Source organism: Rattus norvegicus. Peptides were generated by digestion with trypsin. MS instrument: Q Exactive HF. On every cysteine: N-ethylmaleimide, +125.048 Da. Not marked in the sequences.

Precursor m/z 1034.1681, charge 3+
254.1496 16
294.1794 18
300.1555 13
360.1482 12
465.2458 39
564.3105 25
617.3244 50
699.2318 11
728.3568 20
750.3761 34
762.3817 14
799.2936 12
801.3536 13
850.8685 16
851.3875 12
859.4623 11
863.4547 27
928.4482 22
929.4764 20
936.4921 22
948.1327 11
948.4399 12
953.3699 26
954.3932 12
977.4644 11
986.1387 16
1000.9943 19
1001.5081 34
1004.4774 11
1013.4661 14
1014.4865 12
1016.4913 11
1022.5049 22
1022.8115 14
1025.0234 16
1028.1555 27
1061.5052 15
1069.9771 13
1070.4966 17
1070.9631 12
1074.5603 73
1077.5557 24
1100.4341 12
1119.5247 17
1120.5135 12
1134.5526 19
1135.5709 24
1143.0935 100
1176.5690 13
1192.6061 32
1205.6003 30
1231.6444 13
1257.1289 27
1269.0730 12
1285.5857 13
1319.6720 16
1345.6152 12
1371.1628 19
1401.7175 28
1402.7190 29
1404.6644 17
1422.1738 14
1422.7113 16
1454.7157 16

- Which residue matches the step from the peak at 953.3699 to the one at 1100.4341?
  Here the gap is 147.0642, a match for phenylalanine (F) with its residue mass of 147.0684.

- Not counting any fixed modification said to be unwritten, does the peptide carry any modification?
  None to report.

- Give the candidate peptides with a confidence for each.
    GSNTCEVHFENTRVPVENVLGEVGGGFK - 0.99

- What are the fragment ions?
  294.1794 is y2, 300.1555 is internal LGE, 360.1482 is b4, 465.2458 is y5, 564.3105 is y6, 699.2318 is b6-H2O, 750.3761 is y8, 799.2936 is b7-NH3, 863.4547 is y9, 936.4921 is y18²⁺, 948.4399 is b16²⁺, 953.3699 is b8, 986.1387 is y26³⁺, 1028.1555 is prec-H2O³⁺, 1069.9771 is b18²⁺, 1074.5603 is y20²⁺, 1100.4341 is b9, 1119.5247 is b19²⁺, 1134.5526 is y21-NH3²⁺, 1143.0935 is y21²⁺, 1192.6061 is y22²⁺, 1205.6003 is y12, 1257.1289 is y23²⁺, 1269.0730 is b22²⁺, 1371.1628 is y24²⁺, 1401.7175 is y14, 1402.7190 is y14+i